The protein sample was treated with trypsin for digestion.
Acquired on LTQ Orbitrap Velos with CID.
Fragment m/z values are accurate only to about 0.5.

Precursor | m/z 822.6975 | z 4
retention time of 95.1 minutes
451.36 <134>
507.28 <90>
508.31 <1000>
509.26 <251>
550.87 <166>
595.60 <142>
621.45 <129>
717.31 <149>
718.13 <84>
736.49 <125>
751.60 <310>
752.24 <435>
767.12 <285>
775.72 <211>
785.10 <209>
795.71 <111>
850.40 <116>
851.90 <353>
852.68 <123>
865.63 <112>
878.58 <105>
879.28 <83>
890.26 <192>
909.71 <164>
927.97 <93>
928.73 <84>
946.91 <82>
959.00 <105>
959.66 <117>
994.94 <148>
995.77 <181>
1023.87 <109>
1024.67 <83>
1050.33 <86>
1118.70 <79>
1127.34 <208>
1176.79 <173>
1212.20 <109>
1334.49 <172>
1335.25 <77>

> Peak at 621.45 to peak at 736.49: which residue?
Between the peaks lies a gap of 115.04, matching aspartate (D), for which the residue mass is 115.03.

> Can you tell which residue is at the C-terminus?
Lysine (K)

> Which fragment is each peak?
451.36: y1 +K(+304.21)
508.31: y2 +G
621.45: y3 +L
736.49: y4 +D
865.63: y5 +E
850.40: y13(2+)
878.58: y14(2+) +G
927.97: y15(2+) +V
1050.33: y17(2+) +DE
1118.70: b9
767.12: b13(2+)
851.90: b15(2+) +GI
909.71: b16(2+) +D
959.00: b17(2+) +V
1127.34: b20(2+) +AQH
1176.79: b21(2+) +V
1212.20: b22(2+) +A
1334.49: b24(2+) +ED
795.71: b14(2+) or y20(3+)

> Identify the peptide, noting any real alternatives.
  (+304.21)-GFPVGAATLADEVGIDVAQHVAEDLGK(+304.21) [almost certain, 99%]